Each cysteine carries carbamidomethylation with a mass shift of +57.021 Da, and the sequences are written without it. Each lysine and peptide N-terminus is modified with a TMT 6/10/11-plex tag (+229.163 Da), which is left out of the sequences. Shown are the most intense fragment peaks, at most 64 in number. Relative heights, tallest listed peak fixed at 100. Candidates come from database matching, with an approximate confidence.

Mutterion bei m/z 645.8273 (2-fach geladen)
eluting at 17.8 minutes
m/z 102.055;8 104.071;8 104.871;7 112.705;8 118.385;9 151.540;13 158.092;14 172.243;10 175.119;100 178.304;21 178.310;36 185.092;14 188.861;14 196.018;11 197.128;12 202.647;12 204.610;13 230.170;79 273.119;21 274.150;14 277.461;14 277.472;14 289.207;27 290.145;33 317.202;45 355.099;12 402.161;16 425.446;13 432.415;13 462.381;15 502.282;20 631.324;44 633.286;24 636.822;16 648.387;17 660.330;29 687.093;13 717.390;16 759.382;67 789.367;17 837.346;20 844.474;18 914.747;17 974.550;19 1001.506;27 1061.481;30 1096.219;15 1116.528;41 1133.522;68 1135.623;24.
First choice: SGQEQIEDR
Chance of being right: 0.99
Matched intensity: 52%; Backbone bonds with an ion: 6 of 8; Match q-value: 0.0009; Source protein: Huntingtin-interacting protein 1-related protein (Hip1r, Q9JKY5); Residues: 955-963; Precursor neutral mass: 1289.640 Da
Peak identities: 175.119 -> y1; 230.170 -> intact tag; 759.382 -> b5; 317.202 -> b1; 631.324 -> b4; 1116.528 -> b8; 290.145 -> y2; 660.330 -> y5; 289.207 -> a1; 1001.506 -> b7; 273.119 -> y2-NH3; 502.282 -> b3; 789.367 -> y6; 636.822 -> prec-H2O++; 402.161 -> y3-NH3; 158.092 -> y1-NH3; 102.055 -> imm. E

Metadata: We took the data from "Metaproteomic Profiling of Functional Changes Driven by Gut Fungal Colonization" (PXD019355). Organism of origin: Mus musculus. Conditions of this sample: material: jejunal tissue. The proteins underwent trypsin digestion. For these measurements the instrument was Orbitrap Fusion Lumos and fragmentation was done by HCD.